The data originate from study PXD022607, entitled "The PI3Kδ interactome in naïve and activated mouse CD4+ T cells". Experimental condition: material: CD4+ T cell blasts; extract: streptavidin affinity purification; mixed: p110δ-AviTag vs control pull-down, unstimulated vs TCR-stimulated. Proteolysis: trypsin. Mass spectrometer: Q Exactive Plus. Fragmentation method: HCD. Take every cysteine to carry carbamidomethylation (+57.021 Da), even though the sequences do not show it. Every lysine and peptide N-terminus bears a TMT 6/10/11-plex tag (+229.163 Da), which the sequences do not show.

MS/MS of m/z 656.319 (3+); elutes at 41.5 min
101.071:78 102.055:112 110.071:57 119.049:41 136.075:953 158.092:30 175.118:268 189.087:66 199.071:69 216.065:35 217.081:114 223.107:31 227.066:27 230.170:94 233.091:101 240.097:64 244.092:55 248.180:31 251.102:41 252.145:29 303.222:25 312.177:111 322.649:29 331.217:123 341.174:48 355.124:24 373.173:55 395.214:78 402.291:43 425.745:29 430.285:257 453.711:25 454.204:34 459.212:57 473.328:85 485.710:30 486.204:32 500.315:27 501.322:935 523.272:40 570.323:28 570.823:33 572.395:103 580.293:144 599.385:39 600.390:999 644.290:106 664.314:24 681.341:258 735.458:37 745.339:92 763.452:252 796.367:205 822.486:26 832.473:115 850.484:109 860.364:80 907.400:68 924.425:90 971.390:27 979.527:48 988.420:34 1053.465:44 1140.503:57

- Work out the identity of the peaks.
  * 175.118 = y1
* 312.177 = y2
* 459.212 = y3
* 644.290 = y5
* 322.649 = y5^2
* 745.339 = y6
* 373.173 = y6^2
* 860.364 = y7
* 988.420 = y8
* 331.217 = b1
* 430.285 = b2
* 501.322 = b3
* 600.390 = b4
* 763.452 = b5
* 850.484 = b6
* 979.527 = b7
* 158.092 = y1-17
* 395.214 = y3-64
* 523.272 = y4-64
* 580.293 = y5-64
* 681.341 = y6-64
* 341.174 = y6-64^2
* 796.367 = y7-64
* 924.425 = y8-64
* 971.390 = y8-17
* 485.710 = y8-18^2
* 486.204 = y8-17^2
* 1053.465 = y9-64
* 1140.503 = y10-64
* 832.473 = b6-18
* 303.222 = a1
* 402.291 = a2
* 473.328 = a3
* 572.395 = a4
* 735.458 = a5
* 822.486 = a6
* 189.087 = internal SE-28
* 199.071 = internal SE-18
* 217.081 = internal SE
* 223.107 = internal YS-28
* 233.091 = internal YS-18
* 244.092 = internal QD
* 251.102 = internal YS
* 101.071 = imm(Q)
* 102.055 = imm(E)
* 110.071 = imm(H)
* 136.075 = imm(Y)
* 230.170 = tag ion

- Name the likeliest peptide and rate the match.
  TVAVYSEQDTGQM(ox)HR [very strong]

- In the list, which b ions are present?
  b1, b2, b3, b4, b5, b6 and b7.